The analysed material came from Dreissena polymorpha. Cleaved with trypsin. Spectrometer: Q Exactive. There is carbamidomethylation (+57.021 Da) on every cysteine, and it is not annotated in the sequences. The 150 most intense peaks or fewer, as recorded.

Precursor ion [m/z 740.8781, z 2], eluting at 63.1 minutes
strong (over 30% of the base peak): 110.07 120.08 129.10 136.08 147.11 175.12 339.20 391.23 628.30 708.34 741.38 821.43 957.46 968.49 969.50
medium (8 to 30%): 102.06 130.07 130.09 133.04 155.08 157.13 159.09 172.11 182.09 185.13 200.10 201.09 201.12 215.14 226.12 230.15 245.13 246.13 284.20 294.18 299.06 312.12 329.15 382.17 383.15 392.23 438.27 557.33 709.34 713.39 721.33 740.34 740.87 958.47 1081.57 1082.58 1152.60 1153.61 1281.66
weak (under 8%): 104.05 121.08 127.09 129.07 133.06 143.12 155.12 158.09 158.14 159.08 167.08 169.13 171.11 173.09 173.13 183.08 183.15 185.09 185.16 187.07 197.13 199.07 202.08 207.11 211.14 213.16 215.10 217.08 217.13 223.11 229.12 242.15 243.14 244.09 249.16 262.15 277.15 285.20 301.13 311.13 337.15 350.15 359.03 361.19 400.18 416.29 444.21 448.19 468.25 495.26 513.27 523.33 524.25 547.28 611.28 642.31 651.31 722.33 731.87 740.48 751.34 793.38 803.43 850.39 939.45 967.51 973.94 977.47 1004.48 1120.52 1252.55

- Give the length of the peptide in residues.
  The peptide is 14 residues long.

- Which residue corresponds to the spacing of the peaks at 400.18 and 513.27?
  The interval measures 113.09 and matches leucine or isoleucine (L/I), residue mass 113.08.

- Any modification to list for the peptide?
  No, none.

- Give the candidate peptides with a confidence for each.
  QAEAIFIGGGNTFR (99%)

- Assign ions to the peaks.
  968.49: y9, 120.08: immonium F, 708.34: y7, 175.12: y1, 969.50: y9 isotope, 821.43: y8, 312.12: b3-NH3, 383.15: b4-NH3, 382.17: b4-H2O, 1081.57: y10, 200.10: b2, 1152.60: y11, 102.06: immonium E, 1281.66: y12, 182.09: b2-H2O, 172.11: a2, 1153.61: y11 isotope, 329.15: b3, 513.27: b5, 400.18: b4, 731.87: p-H2O++, 158.09: y1-NH3, 803.43: y8-H2O, 495.26: b5-H2O, 183.08: b2-NH3, 651.31: y6, 121.08: immonium F isotope, 311.13: b3-H2O

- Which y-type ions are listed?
  y1, y6, y7, y8, y9, y10, y11 and y12.

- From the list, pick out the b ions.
  b2, b3, b4 and b5.